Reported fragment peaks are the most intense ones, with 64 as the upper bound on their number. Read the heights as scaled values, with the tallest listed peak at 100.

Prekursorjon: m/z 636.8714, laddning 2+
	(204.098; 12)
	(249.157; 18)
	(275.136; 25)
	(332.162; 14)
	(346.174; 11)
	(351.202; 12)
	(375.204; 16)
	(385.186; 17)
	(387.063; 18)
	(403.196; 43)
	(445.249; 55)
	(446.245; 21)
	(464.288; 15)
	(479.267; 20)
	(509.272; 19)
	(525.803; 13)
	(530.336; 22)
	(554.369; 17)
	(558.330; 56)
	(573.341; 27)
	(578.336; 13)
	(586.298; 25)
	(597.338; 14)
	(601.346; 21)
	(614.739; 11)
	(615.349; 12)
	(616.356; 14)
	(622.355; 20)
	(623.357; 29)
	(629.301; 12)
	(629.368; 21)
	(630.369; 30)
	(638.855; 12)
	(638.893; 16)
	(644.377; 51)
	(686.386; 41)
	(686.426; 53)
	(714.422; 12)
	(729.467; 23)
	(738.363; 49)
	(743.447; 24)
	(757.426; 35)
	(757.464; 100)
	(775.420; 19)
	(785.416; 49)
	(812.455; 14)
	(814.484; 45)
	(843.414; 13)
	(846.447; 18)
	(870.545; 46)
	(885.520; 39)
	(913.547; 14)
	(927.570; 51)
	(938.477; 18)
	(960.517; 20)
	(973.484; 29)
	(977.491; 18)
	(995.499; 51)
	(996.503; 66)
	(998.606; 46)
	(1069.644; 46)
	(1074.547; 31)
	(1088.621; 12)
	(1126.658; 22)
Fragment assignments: 204.098 y2 | 275.136 y3 | 332.162 int PSF | 346.174 y4 | 403.196 y5 | 445.249 int PSFL | 464.288 b9++ | 558.330 int PSFLI | 601.346 y12++ | 615.349 int PSFLIG | 629.368 y7 | 644.377 b6 | 729.467 a7 | 757.464 b7 | 846.447 y9-NH3 | 870.545 b8 | 927.570 b9 | 960.517 y10 | 998.606 b10 | 1069.644 b11 | 1088.621 y11 | 1126.658 b12
Peptide candidates:
  ALKPSFLIGAAGQ (near certain, 99%)
Mods: none
Chemical formula: C59H97N15O16
Intensity explained: 41%
Backbone bonds with an ion: 10 of 12
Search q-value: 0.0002

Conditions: Origin (species): Adineta vaga. Experimental condition: material: whole animal soluble protein extract. Cleavage enzyme: trypsin. Instrument | timsTOF Pro.